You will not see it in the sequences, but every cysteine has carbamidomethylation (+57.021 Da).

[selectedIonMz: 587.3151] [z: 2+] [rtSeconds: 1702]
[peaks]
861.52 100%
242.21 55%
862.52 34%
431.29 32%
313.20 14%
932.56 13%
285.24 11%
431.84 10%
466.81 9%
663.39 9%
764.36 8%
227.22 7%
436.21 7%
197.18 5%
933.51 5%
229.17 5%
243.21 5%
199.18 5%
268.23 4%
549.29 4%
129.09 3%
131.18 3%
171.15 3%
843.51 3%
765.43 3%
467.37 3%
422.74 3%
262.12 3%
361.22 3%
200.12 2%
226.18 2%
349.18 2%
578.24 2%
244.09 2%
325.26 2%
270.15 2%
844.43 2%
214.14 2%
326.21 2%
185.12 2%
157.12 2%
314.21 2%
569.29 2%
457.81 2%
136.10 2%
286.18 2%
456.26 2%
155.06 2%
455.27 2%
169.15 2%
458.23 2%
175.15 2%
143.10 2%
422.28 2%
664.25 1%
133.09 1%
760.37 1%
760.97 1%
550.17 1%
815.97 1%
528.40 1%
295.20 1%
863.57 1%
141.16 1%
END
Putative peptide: AGLAPTNLSSSR
Posterior probability: 99%
Next best: nothing close
PTMs: none | Share of listed intensity explained: 75% | Cleavages seen: 10 of 11 | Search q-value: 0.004 | From protein: Serine/arginine repetitive matrix protein 2 (Srrm2, Q8BTI8) | Protein positions: 2312-2323 | Neutral mass: 1172.616 Da | Order not shown by the fragments: A1-G2
Annotation: 129.09 b2, 175.15 y1, 214.14 a3, 242.21 b3, 262.12 y2, 285.24 a4, 313.20 b4, 349.18 y3, 431.29 y8++, 436.21 y4, 466.81 y9++, 549.29 y5, 550.17 y5 13C, 663.39 y6, 664.25 y6 13C, 764.36 y7, 765.43 y7 13C, 843.51 y8-H2O, 861.52 y8, 862.52 y8 13C, 932.56 y9, 933.51 y9 13C

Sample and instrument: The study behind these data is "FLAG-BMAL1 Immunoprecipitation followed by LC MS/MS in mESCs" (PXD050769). Sample organism: Mus musculus. Experimental condition: strain: embryonic stem cells; material: nuclear extract; genotype: FLAG-BMAL1 expressing; treatment: anti-FLAG immunoprecipitation; extract: anti-FLAG pull-down, on-bead tryptic digest. The peptides result from digestion with trypsin. The fragmentation method was HCD, and the measurements were made on LTQ Orbitrap. The fragment scans are low resolution (about ±0.5 m/z).